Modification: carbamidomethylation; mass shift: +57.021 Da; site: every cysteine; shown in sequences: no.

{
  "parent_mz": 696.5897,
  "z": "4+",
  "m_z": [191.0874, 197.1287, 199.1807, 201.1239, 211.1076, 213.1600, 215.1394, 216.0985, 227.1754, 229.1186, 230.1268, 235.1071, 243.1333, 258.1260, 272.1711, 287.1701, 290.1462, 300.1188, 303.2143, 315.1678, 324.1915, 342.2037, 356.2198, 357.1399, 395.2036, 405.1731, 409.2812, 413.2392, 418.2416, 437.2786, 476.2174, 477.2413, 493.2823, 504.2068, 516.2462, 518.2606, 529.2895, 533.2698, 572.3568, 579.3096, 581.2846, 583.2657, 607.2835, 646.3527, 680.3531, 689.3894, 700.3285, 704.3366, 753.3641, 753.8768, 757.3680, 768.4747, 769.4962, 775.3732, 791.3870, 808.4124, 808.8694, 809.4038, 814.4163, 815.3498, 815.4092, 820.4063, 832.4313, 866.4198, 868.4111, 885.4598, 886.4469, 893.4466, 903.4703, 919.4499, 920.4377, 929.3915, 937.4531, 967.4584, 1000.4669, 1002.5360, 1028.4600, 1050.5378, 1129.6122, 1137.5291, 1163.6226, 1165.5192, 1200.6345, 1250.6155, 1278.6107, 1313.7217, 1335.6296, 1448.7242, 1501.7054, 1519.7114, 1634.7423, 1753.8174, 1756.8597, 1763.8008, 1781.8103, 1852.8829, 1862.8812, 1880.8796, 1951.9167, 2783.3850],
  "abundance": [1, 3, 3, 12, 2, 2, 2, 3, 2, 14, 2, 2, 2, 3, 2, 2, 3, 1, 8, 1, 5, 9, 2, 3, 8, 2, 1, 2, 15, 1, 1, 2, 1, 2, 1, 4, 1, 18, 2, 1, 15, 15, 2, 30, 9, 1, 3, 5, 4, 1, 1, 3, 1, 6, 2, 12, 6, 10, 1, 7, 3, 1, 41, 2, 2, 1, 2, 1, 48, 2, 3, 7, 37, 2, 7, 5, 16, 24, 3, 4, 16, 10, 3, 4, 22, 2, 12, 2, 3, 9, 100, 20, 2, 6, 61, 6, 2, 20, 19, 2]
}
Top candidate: DRELGEDNVHIGPSDFVAWLDDRK
How sure: 0.99
Chemical formula: C121H183N35O41 | Calculated mass: 2782.3311 Da | Bond coverage: 17 of 23 | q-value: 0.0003 | Protein: Inositol-3-phosphate synthase (ino1, A0ABY3Z214) | Species: Streptomyces rimosus
Fragment annotation: internal LD-CO 201.1239, internal EL-CO 215.1394, internal LD 229.1186, internal AW-CO 230.1268, internal EL 243.1333, internal AW 258.1260, internal PSD 300.1188, y2 303.2143, y5-NH3^2 315.1678, internal GPSD 357.1399, y3 418.2416, y4-NH3 516.2462, y4 533.2698, b10^2 583.2657, y5 646.3527, b6 700.3285, y20^3 757.3680, b15-H2O^2 808.8694, y6-H2O 814.4163, b7 815.3498, y6-NH3 815.4092, y6 832.4313, y7-H2O 885.4598, y7-NH3 886.4469, y7 903.4703, b8 929.3915, b18-H2O^2 967.4584, a9 1000.4669, y8 1002.5360, b9 1028.4600, a10 1137.5291, b10 1165.5192, a11 1250.6155, b11 1278.6107, b12 1335.6296, y12 1448.7242, b14-H2O 1501.7054, b14 1519.7114, b15 1634.7423, a16 1753.8174, b16-H2O 1763.8008, b16 1781.8103, a17 1852.8829, b17-H2O 1862.8812, b17 1880.8796, b18 1951.9167

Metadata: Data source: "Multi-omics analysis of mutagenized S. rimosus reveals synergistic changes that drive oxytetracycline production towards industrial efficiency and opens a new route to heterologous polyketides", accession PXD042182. The sample is from Streptomyces rimosus subsp. rimosus. Sample details: material: cells. The digesting enzyme was trypsin. Spectra were acquired on Q Exactive HF. Processing: isotope clusters collapsed and converted to charge 1; other peaks left as measured.